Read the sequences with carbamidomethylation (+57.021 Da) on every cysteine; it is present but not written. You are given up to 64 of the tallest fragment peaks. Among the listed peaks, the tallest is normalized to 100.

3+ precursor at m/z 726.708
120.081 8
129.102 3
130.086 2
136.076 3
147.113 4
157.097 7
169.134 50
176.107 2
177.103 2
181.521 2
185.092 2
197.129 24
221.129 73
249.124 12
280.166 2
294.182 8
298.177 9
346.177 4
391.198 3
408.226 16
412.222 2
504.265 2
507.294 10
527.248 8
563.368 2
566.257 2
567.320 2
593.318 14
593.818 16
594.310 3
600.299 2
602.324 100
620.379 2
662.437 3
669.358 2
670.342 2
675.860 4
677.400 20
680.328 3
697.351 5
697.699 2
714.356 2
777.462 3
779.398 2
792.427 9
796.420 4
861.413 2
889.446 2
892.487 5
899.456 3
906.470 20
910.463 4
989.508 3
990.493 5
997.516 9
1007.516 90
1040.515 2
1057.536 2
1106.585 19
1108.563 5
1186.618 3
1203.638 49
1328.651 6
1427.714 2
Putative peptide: SPPVLQEVGYTDN(deam)DVFIKR
Reliability: 0.99
Also possible: none close
PTMs: deamidation on N13
Calculated mass: 2177.1004 Da
Matched intensity: 24%
Backbone bonds with an ion: 11 of 18
Precursor neutral mass: 2177.102 Da
Order not shown by the fragments: P3-V4, L5-E7, G9-Y10, F16-R19
Annotated peaks:
120.081 8 imm F
129.102 3 none
130.086 2 none
136.076 3 imm Y
147.113 4 none
157.097 7 a2
169.134 50 none
176.107 2 none
177.103 2 none
181.521 2 none
185.092 2 b2
197.129 24 none
221.129 73 none
249.124 12 none
280.166 2 none
294.182 8 internal-PPV
298.177 9 none
346.177 4 none
391.198 3 none
408.226 16 none
412.222 2 none
504.265 2 y8(2+)
507.294 10 none
527.248 8 none
563.368 2 y4
566.257 2 none
567.320 2 none
593.318 14 none
593.818 16 none
594.310 3 none
600.299 2 none
602.324 100 none
620.379 2 none
662.437 3 y5
669.358 2 none
670.342 2 none
675.860 4 none
677.400 20 none
680.328 3 none
697.351 5 none
697.699 2 y18(3+)
714.356 2 y12(2+)
777.462 3 y6
779.398 2 none
792.427 9 none
796.420 4 none
861.413 2 none
889.446 2 none
892.487 5 y7
899.456 3 y15(2+)
906.470 20 none
910.463 4 none
989.508 3 y8-H2O
990.493 5 y8-NH3
997.516 9 y17(2+)
1007.516 90 y8
1040.515 2 none
1057.536 2 none
1106.585 19 none
1108.563 5 y9
1186.618 3 none
1203.638 49 none
1328.651 6 y11
1427.714 2 y12

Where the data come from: The biological material was derived from Lathyrus oleraceus. Experimental condition: material: chloroplast membrane fraction; extract: sucrose gradient membrane fraction, in-gel tryptic digest. Digestion of the proteins employed trypsin. The mass spectrometer was Orbitrap Eclipse.